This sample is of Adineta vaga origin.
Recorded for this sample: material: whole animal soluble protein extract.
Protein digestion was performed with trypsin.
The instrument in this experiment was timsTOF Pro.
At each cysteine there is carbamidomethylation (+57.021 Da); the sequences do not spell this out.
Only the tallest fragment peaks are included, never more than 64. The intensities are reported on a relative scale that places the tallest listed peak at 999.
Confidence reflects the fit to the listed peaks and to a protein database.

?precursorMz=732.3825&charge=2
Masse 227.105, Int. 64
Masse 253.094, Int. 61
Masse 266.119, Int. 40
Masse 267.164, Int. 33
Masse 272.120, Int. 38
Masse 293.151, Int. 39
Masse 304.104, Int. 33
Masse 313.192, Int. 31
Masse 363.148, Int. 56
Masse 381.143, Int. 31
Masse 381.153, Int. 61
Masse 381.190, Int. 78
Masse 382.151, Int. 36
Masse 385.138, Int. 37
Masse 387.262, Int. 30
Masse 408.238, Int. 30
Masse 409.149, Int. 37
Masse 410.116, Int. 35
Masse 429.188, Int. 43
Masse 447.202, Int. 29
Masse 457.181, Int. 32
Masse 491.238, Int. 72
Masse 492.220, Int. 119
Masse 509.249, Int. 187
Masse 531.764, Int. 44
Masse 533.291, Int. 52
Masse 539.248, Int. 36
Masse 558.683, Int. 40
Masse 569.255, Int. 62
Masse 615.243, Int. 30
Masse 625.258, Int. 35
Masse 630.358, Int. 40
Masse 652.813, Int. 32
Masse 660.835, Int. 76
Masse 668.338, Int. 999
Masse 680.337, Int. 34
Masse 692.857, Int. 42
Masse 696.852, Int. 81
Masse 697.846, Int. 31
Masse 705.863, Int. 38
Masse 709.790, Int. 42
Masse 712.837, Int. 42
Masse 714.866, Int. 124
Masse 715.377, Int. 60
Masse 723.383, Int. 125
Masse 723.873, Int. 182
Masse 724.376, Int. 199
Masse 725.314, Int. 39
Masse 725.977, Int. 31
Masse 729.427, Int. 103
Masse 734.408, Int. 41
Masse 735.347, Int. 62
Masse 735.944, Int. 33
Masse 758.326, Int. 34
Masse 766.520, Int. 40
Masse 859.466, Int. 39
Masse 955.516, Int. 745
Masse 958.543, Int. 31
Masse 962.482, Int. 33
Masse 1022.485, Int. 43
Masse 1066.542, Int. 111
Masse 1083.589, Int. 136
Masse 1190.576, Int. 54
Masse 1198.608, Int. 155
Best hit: KHDQPEVQDIVR
Conf.: very strong
Competing matches: none
Modifications: none; Calculated mass: 1462.7528 Da; Precursor error: -1.6 ppm; Explained intensity: 69%; Bond coverage: 9 of 11; Measured neutral mass: 1462.750 Da; Residues the ladder does not order: P5-E6, V11-R12
Peak annotations:
Masse 227.105, Int. 64 = int(PE)
Masse 253.094, Int. 61 = int(HD)
Masse 266.119, Int. 40 = ?
Masse 267.164, Int. 33 = ?
Masse 272.120, Int. 38 = ?
Masse 293.151, Int. 39 = ?
Masse 304.104, Int. 33 = ?
Masse 313.192, Int. 31 = ?
Masse 363.148, Int. 56 = ?
Masse 381.143, Int. 31 = ?
Masse 381.153, Int. 61 = int(HDQ)
Masse 381.190, Int. 78 = b(3)
Masse 382.151, Int. 36 = ?
Masse 385.138, Int. 37 = ?
Masse 387.262, Int. 30 = ?
Masse 408.238, Int. 30 = ?
Masse 409.149, Int. 37 = ?
Masse 410.116, Int. 35 = ?
Masse 429.188, Int. 43 = ?
Masse 447.202, Int. 29 = ?
Masse 457.181, Int. 32 = ?
Masse 491.238, Int. 72 = b(4)-H2O
Masse 492.220, Int. 119 = b(4)-NH3
Masse 509.249, Int. 187 = b(4)
Masse 531.764, Int. 44 = ?
Masse 533.291, Int. 52 = y(9)-H2O^2
Masse 539.248, Int. 36 = b(9)^2
Masse 558.683, Int. 40 = ?
Masse 569.255, Int. 62 = int(PEVQD)
Masse 615.243, Int. 30 = ?
Masse 625.258, Int. 35 = ?
Masse 630.358, Int. 40 = y(5)
Masse 652.813, Int. 32 = ?
Masse 660.835, Int. 76 = ?
Masse 668.338, Int. 999 = y(11)^2
Masse 680.337, Int. 34 = ?
Masse 692.857, Int. 42 = ?
Masse 696.852, Int. 81 = ?
Masse 697.846, Int. 31 = ?
Masse 705.863, Int. 38 = ?
Masse 709.790, Int. 42 = ?
Masse 712.837, Int. 42 = ?
Masse 714.866, Int. 124 = ?
Masse 715.377, Int. 60 = ?
Masse 723.383, Int. 125 = prec-H2O^2
Masse 723.873, Int. 182 = prec-NH3^2
Masse 724.376, Int. 199 = prec-NH3^2+i
Masse 725.314, Int. 39 = ?
Masse 725.977, Int. 31 = ?
Masse 729.427, Int. 103 = y(6)
Masse 734.408, Int. 41 = ?
Masse 735.347, Int. 62 = b(6)
Masse 735.944, Int. 33 = ?
Masse 758.326, Int. 34 = ?
Masse 766.520, Int. 40 = ?
Masse 859.466, Int. 39 = ?
Masse 955.516, Int. 745 = y(8)
Masse 958.543, Int. 31 = ?
Masse 962.482, Int. 33 = b(8)
Masse 1022.485, Int. 43 = ?
Masse 1066.542, Int. 111 = y(9)-NH3
Masse 1083.589, Int. 136 = y(9)
Masse 1190.576, Int. 54 = b(10)
Masse 1198.608, Int. 155 = y(10)